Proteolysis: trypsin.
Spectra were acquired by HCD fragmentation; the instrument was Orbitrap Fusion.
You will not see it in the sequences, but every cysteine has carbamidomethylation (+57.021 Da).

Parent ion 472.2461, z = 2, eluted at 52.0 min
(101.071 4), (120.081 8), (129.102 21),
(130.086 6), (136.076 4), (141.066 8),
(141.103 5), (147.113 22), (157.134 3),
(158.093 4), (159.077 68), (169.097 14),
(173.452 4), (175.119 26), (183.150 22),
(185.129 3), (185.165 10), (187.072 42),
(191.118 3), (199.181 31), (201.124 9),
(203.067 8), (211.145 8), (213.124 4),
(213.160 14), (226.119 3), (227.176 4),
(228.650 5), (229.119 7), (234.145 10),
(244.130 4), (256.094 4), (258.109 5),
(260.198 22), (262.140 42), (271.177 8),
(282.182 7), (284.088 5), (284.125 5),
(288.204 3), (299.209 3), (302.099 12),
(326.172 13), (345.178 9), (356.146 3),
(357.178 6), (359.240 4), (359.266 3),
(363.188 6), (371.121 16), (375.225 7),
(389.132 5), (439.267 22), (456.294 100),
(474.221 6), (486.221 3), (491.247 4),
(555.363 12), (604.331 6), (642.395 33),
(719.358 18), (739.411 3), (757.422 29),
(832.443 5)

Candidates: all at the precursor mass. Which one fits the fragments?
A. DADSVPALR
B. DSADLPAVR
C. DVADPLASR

A, which is DADSVPALR. For the b and y ions, the match counts are 11 for A, 4 for B and 1 for C.

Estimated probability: 99%
Explained peaks:
m/z 141.103: PA-CO internal
m/z 157.134: AL-CO internal
m/z 158.093: y(1)-NH3+
m/z 159.077: a(2)+
m/z 169.097: PA internal
m/z 175.119: y(1)+
m/z 185.129: AL internal
m/z 187.072: b(2)+
m/z 203.067: DS internal
m/z 228.650: y(4)++
m/z 271.177: y(2)-NH3+
m/z 282.182: PAL internal
m/z 284.088: b(3)-H2O+
m/z 288.204: y(2)+
m/z 302.099: b(3)+
m/z 359.240: y(3)+
m/z 371.121: b(4)-H2O+
m/z 389.132: b(4)+
m/z 439.267: y(4)-NH3+
m/z 456.294: y(4)+
m/z 555.363: y(5)+
m/z 642.395: y(6)+
m/z 739.411: y(7)-H2O+
m/z 757.422: y(7)+